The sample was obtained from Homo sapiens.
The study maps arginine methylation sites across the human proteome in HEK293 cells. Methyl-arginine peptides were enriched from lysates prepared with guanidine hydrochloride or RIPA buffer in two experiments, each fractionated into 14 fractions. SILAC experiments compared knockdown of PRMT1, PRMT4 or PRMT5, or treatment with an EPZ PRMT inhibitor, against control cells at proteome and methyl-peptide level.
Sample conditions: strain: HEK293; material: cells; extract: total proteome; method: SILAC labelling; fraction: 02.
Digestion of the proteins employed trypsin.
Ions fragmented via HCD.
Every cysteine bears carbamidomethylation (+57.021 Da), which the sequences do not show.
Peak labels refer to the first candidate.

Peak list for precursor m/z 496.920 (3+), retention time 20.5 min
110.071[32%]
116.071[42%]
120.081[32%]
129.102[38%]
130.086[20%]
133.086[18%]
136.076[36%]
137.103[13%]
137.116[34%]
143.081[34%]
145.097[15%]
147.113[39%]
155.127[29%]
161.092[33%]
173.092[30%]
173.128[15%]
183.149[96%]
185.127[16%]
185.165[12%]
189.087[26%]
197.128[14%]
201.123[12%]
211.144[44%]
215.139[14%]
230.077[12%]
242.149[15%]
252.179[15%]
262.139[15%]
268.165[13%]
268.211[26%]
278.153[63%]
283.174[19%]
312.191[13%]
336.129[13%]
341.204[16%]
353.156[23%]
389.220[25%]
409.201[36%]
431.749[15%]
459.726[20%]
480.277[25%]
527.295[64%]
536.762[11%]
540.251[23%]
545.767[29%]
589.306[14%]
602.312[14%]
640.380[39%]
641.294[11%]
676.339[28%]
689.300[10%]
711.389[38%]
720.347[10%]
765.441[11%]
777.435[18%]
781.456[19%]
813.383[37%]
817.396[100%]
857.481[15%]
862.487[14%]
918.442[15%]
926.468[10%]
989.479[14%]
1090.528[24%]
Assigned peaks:
129.102: y1-H2O+
130.086: y1-NH3+
147.113: y1+
161.092: a2+
189.087: b2+
278.153: y2+
312.191: TPL internal
409.201: y8++
459.726: y9++
536.762: y11-H2O++
540.251: PGGRGD internal
545.767: y11++
602.312: y12++
720.347: y7+
817.396: y8+
918.442: y9+
989.479: y10+
1090.528: y11+
Sequence: STPLTATPGGRGDMK, firm
Theoretical neutral mass: 1487.7402 Da
Matched intensity: 33%
Species: Homo sapiens
Order taken from the database: S1-T2, G9-D13